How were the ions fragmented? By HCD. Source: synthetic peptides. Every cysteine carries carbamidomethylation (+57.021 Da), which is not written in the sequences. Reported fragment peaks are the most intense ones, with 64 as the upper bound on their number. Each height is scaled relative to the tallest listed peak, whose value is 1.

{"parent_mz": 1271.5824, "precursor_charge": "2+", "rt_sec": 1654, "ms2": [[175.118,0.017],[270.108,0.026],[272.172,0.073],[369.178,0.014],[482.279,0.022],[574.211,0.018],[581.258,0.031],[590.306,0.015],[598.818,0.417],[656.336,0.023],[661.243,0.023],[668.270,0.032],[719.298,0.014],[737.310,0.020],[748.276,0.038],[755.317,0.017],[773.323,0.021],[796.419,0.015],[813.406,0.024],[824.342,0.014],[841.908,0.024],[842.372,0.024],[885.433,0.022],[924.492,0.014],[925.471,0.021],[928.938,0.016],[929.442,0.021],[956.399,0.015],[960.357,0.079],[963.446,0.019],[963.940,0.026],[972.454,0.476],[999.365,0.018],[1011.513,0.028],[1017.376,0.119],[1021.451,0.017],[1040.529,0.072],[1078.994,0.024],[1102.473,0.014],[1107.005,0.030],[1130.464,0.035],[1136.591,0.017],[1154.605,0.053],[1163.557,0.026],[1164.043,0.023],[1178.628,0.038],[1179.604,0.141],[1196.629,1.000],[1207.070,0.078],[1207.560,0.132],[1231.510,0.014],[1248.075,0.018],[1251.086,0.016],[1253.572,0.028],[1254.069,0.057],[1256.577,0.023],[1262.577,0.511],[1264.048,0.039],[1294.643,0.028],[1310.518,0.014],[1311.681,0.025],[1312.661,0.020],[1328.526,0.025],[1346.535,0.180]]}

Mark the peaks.
| m/z | ion |
|---|---|
| 175.118 | y1 +R |
| 272.172 | y2 +P |
| 1196.629 | y10 |
| 1311.681 | y11 +D |
| 813.406 | y14(2+) +GQE |
| 841.908 | y15(2+) +G |
| 885.433 | y16(2+) +S |
| 928.938 | y17(2+) +S |
| 972.454 | y18(2+) +S |
| 1107.005 | y21(2+) +GPD |
| 1163.557 | y22(2+) +L |
| 1207.070 | y23(2+) +S |
| 773.323 | b8 |
| 1102.473 | b12 |
| 1231.510 | b13 +E |
| 1346.535 | b14 +D |
| 482.279 | y4-NH3 |
| 796.419 | y6-NH3 |
| 924.492 | y7-NH3 |
| 1011.513 | y8-NH3 |
| 1178.628 | y10-H2O |
| 1179.604 | y10-NH3 |
| 1294.643 | y11-NH3 |
| 963.446 | y18-H2O(2+) |
| 963.940 | y18-NH3(2+) |
| 1021.451 | y19-NH3(2+) |
| 369.178 | b4-H2O |
| 581.258 | b6-H2O |
| 755.317 | b8-H2O |
| 956.399 | b11-H2O |
| 1328.526 | b14-H2O |
| 1262.577 | p-H2O(2+) |
| 270.108 | int(GPD) |
| 929.442 | y17(2+)+i |

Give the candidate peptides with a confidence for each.
1. ESLGPDSSSGGQEDPASQQWARPR (0.99)

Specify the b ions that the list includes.
b8, b12, b13 and b14.

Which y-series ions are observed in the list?
y1, y2, y10, y11, y14, y15, y16, y17, y18, y21, y22 and y23.